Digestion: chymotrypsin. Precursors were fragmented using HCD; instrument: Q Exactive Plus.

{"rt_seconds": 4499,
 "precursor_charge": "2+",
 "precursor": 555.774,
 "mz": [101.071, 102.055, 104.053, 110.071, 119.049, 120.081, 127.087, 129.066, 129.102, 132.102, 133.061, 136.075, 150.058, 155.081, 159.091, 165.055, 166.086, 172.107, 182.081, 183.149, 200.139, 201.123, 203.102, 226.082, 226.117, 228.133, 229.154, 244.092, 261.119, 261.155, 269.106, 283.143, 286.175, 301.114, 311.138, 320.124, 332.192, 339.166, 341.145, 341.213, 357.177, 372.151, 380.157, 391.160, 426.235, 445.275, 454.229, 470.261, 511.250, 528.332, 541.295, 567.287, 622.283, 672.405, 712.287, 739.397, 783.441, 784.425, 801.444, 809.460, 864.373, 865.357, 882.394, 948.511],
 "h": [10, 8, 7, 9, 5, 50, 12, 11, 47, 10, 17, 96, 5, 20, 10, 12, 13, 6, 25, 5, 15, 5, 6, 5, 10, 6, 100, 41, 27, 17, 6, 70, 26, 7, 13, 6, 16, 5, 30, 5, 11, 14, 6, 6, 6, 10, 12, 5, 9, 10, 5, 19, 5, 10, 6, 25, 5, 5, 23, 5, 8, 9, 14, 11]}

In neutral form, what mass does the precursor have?
From (m/z − 1.00728) × 2 we get 1109.533 Da.

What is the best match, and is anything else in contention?
#1 AGDQPGADLGPL, 99%

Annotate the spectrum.
132.102: y1; 229.154: y2; 286.175: y3; 739.397: y8; 129.066: b2; 244.092: b3; 372.151: b4; 712.287: b8; 882.394: b10; 226.082: b3-H2O; 101.071: a2; 226.117: int. PGA; 301.114: int. GDQ; 341.145: int. DQP; 357.177: int. GADL; 454.229: int. PGADL; 511.250: int. PGADLG

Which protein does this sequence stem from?
Methylmalonate-semialdehyde/malonate-semialdehyde dehydrogenase [acylating], mitochondrial (ALDH6A1, Q02252), residues 347 to 358.

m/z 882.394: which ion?
m/z: 882.394 | Ion: b10 | Description: the first 10 residues (AGDQPGADLG), charge 1+

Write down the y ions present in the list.
y1, y2, y3 and y8.